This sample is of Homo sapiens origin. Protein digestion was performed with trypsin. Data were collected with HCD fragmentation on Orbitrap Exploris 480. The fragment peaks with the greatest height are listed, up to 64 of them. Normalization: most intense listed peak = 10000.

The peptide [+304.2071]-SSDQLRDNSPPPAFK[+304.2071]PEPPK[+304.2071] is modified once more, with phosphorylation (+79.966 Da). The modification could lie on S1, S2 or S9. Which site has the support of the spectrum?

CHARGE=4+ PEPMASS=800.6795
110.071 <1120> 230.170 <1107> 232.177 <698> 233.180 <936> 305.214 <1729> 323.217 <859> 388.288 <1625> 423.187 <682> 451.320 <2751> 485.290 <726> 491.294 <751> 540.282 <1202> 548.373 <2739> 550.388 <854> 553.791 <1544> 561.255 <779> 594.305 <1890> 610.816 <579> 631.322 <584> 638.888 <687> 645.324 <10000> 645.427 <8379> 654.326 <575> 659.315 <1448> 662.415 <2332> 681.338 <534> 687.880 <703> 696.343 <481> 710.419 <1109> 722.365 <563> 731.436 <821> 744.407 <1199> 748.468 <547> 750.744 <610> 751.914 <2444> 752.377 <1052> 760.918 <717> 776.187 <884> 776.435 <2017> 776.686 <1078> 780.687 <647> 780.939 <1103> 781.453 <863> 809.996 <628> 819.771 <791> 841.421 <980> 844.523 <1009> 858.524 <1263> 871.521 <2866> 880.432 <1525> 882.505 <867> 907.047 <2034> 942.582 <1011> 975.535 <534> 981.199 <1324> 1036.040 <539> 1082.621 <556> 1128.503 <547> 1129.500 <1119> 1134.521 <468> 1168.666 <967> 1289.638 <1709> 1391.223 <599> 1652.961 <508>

Localization to S9 is in line with b7 2+ at 553.791, b3 at 594.305 and b8 2+ at 610.816; localization to S2 is not. S9, not S1, is consistent with b7 2+ at 553.791, b3 at 594.305 and b8 2+ at 610.816. Site = S9; peptide = [+304.2071]-SSDQLRDNS[+79.9663]PPPAFK[+304.2071]PEPPK[+304.2071].

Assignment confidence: very high
Fragment ions: {"y1 +K[+304.2071]": 451.320, "y2 +P": 548.373, "y3 +P": 645.427, "y3 2+": 323.217, "y5 +PE": 871.521, "y9 2+": 809.996, "y10 2+ +P": 858.524, "y11 2+ +P": 907.047, "b3 +[+304.2071]-SSD": 594.305, "b4 +Q": 722.365, "b7 2+ +LRD": 553.791, "b8 2+ +N": 610.816, "b9-H3PO4": 1289.638, "b9-H3PO4 2+": 645.324, "precursor-H3PO4 4+": 776.187, "int PAFK[+304.2071]": 748.468, "cleaved tag": 305.214, "precursor-H3PO4 4+ M+1": 776.435, "precursor-H3PO4 4+ M+2": 776.686}